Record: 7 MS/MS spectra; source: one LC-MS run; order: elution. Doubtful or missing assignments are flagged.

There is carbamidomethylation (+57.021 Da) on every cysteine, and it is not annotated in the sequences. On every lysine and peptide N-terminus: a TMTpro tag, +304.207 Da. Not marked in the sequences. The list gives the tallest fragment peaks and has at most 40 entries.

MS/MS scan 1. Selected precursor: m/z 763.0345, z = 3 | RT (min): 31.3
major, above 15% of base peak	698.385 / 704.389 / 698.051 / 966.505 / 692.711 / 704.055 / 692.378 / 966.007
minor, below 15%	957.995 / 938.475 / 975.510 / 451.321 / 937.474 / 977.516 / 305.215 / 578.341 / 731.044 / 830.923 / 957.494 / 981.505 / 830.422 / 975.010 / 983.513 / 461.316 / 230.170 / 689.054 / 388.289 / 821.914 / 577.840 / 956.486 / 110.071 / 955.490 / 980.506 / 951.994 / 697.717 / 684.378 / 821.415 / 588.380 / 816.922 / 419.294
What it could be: {"RYS(ph)EDS(ph)RINNHK": "90%"}
Elemental formula: C78[13C]14H151N25[15N]4O34P2
Precursor error: +0.5 ppm
Intensity explained: 13%
Cleavages seen: 3 of 11
Measured neutral mass: 2286.082 Da
Marked peaks:
110.071	immonium H
305.215	whole tag
451.321	y1
461.316	b1
577.840	y7-H3PO4²⁺
588.380	y2
937.474	b5-H3PO4
938.475	b5-H3PO4 M+1

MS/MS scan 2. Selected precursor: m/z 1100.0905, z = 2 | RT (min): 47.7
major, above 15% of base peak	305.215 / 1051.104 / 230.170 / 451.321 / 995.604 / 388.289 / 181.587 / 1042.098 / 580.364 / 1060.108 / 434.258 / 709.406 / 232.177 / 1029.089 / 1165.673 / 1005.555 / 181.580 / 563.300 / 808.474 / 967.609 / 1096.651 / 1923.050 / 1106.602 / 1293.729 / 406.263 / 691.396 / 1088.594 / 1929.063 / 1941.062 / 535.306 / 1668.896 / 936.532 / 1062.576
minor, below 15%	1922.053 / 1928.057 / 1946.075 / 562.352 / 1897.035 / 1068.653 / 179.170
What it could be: {"EEKTS(ph)QVEEK": "99%"}
Elemental formula: C73[13C]21H159N16[15N]6O34P
Precursor error: +0.5 ppm
Intensity explained: 57%
Cleavages seen: 9 of 9
Measured neutral mass: 2198.166 Da
Marked peaks:
305.215	whole tag
406.263	a1
434.258	b1
451.321	y1
535.306	a2
562.352	y2-H2O
563.300	b2
580.364	y2
691.396	y3-H2O
709.406	y3
808.474	y4
936.532	y5
967.609	a3
995.604	b3
1005.555	y6-H3PO4
1051.104	p-H3PO4²⁺
1068.653	a4
1096.651	b4
1106.602	y7-H3PO4
1165.673	b5-H3PO4
1293.729	b6-H3PO4

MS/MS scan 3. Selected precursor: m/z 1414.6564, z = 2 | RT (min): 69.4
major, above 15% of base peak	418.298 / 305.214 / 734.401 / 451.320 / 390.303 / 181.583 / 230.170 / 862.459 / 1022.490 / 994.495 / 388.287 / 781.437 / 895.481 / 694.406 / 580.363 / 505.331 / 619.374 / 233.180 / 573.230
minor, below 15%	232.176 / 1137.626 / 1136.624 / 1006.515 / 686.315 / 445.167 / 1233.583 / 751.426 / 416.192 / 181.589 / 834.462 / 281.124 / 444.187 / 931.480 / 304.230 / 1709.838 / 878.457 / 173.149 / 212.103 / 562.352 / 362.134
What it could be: {"ISNDQCPNS(ph)YELQNSNEK": "90%", "ISNDQCPNSY(ph)ELQNSNEK": "10%"}
Same sequence; the site is what is uncertain.
Elemental formula: C102[13C]14H185N28[15N]4O45PS
Precursor error: +0.1 ppm
Intensity explained: 74%
Cleavages seen: 13 of 17
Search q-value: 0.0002
Measured neutral mass: 2827.298 Da
Marked peaks for the first candidate:
212.103	int. PN
305.214	whole tag
390.303	a1
418.298	b1
444.187	int. QNSN
445.167	int. SNDQ
451.320	y1
505.331	b2
562.352	y2-H2O
580.363	y2
619.374	b3
694.406	y3
734.401	b4
781.437	y4
834.462	a5
862.459	b5
878.457	y5-NH3
895.481	y5
994.495	a6
1006.515	y6-NH3
1022.490	b6
1136.624	y7
1137.626	y7 M+1
1233.583	b8

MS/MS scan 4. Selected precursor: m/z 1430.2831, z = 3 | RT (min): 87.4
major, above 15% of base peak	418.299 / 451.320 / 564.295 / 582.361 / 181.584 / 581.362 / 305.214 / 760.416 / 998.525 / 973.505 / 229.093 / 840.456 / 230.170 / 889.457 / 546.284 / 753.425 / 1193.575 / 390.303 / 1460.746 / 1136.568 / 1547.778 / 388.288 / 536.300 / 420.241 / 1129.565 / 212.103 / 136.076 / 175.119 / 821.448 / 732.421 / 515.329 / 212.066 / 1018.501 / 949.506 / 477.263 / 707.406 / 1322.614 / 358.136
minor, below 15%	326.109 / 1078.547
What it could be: {"LYGS(ph)NQEDETSTNNNM(ox)NNNYVNNEMGTSGNMK": "85%"}
Elemental formula: C157[13C]14H269N46[15N]4O70PS3
Precursor error: -0.1 ppm
Intensity explained: 53%
Cleavages seen: 8 of 31
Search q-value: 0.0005
Measured neutral mass: 4287.827 Da
Marked peaks:
136.076	immonium Y
229.093	int. NN
305.214	whole tag
358.136	int. NNE
390.303	a1
418.299	b1
451.320	y1
581.362	b2
582.361	y2
707.406	b4-H3PO4
753.425	y4
821.448	b5-H3PO4
840.456	y5
949.506	b6-H3PO4
998.525	y7
1078.547	b7-H3PO4
1129.565	y8
1193.575	b8-H3PO4
1322.614	b9-H3PO4

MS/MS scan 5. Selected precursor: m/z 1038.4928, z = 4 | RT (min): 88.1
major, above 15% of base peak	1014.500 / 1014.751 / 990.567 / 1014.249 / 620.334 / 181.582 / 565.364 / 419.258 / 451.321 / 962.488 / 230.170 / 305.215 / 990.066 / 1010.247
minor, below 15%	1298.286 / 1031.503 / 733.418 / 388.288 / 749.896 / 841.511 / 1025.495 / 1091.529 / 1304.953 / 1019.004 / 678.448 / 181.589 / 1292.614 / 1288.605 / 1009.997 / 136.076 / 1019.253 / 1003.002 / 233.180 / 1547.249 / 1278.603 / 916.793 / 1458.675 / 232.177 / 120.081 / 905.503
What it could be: {"NSNINDEFS(ph)ETQLRDNVYEERENEYINK": "60%", "NSNINDEFSET(ph)QLRDNVYEERENEYINK": "25%"}
Same sequence; the site is what is uncertain.
Measured neutral mass: 4149.942 Da
Marked peaks for the first candidate:
120.081	immonium F
136.076	immonium Y
305.215	whole tag
419.258	b1
451.321	y1
565.364	y2
620.334	b3
678.448	y3
733.418	b4
749.896	y9²⁺
841.511	y4
962.488	b6
1025.495	b15-H3PO4²⁺
1091.529	b7

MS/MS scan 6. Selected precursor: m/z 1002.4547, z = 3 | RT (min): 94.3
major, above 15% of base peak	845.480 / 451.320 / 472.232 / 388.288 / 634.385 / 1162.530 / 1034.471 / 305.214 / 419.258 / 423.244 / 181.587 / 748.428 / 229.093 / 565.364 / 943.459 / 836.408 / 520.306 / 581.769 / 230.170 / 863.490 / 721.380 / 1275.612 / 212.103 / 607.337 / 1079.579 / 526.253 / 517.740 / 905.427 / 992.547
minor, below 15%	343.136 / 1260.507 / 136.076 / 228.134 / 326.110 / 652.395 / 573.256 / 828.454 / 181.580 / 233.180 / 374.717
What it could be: {"NTSNDS(ph)EQINNNLSFPNS(ph)NK": "99%"}
Elemental formula: C106[13C]14H193N31[15N]4O50P2
Precursor error: -1.3 ppm
Intensity explained: 75%
Cleavages seen: 9 of 19
Measured neutral mass: 3004.342 Da
Marked peaks:
212.103	int. PN
228.134	int. IN
229.093	int. NN
305.214	whole tag
343.136	int. NNN
374.717	y4-H3PO4²⁺
419.258	b1
423.244	y5-H3PO4²⁺
451.320	y1
472.232	y5²⁺
520.306	b2
565.364	y2
607.337	b3
634.385	y3-H3PO4
721.380	b4
748.428	y4-H3PO4
836.408	b5
845.480	y5-H3PO4
905.427	b6-H3PO4
943.459	y5
992.547	y6-H3PO4
1034.471	b7-H3PO4
1079.579	y7-H3PO4
1162.530	b8-H3PO4
1260.507	b8
1275.612	b9-H3PO4

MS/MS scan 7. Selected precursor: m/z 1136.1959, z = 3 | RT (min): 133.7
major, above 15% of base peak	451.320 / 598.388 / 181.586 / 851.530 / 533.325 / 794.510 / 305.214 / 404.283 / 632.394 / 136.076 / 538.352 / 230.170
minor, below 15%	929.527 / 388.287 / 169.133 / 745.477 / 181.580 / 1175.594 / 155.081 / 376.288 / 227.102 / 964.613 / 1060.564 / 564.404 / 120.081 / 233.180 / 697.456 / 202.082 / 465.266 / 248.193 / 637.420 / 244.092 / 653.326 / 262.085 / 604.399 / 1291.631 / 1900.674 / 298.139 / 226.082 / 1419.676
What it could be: {"VEVLS(ph)DMDNEENYM(ox)NSGDLGPVFK": "98%"}
Elemental formula: C131[13C]14H227N30[15N]4O53PS2
Precursor error: +0.5 ppm
Intensity explained: 72%
Cleavages seen: 10 of 23
Measured neutral mass: 3405.566 Da
Marked peaks:
120.081	immonium F
136.076	immonium Y
155.081	int. GP
202.082	int. NS
226.082	int. NE-H2O
244.092	int. NE
262.085	int. M(ox)N
305.214	whole tag
376.288	a1
404.283	b1
451.320	y1
533.325	b2
598.388	y2
604.399	a3
632.394	b3
697.456	y3
745.477	b4
794.510	y4
851.530	y5
929.527	b6-H3PO4
964.613	y6
1060.564	b7-H3PO4
1175.594	b8-H3PO4

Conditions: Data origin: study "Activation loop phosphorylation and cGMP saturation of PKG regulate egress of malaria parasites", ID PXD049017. The sample derives from Plasmodium falciparum 3D7. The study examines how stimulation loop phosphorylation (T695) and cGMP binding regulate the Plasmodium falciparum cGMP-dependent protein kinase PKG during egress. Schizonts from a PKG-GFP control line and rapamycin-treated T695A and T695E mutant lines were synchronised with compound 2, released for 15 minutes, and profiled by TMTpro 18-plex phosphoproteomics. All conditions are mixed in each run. Sample details: strain: 3D7; material: schizonts; treatment: compound 2 for 2 h then washout for 15 min; extract: phosphopeptides (SMOAC TiO2 and Fe-NTA), high pH reversed-phase fraction; tmt mix: PKG-GFP control, pkg T695A and pkg T695E lines (rapamycin treated), 3 biological x 2 technical replicates; fraction: 4. Proteins were proteolysed with trypsin. The measurements used Orbitrap Eclipse as the mass spectrometer and HCD for fragmentation.